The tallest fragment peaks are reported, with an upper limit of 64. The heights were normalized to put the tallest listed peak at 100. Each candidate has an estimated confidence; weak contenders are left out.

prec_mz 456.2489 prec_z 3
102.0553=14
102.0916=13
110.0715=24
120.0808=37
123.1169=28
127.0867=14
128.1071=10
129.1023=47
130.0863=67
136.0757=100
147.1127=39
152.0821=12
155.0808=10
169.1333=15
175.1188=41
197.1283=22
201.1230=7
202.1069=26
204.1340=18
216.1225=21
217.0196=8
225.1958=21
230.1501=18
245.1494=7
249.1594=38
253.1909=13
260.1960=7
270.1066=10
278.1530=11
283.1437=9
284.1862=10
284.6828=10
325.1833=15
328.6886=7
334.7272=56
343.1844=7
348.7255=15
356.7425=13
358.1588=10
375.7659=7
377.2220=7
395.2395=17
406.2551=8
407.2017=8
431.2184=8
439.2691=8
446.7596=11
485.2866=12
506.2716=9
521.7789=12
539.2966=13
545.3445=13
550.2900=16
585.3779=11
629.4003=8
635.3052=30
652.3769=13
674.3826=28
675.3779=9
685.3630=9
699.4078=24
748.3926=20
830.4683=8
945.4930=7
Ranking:
1) [Delta:H(2)C(2)]-LGAGPDGVEEIKR - probable, 85%
Calculated mass: 1365.7252 Da | Precursor error: -0.3 ppm | Share of listed intensity explained: 17% | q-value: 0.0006 | Source protein: Ribosomal protein S6 kinase alpha-3 (Rps6ka3, P18654) | Observed mass: 1365.725 Da | Residues whose order the peaks leave open: L1-G2, G7-V8, E10-K12
Peaks accounted for:
  175.1188 y1
  545.3445 y4
  674.3826 y5
  830.4683 y7
  945.4930 y8
  521.7789 y9^2+
  550.2900 y10^2+
  197.1283 b2
  325.1833 b4
  328.6886 y5-18^2+
  169.1333 a2
  102.0553 imm E

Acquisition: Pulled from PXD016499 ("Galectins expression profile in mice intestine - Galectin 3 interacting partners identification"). Sample from Mus musculus. Sample details: strain: C57BL/6; material: jejunum enterocytes. The proteins were cleaved with trypsin. The data were collected using HCD fragmentation.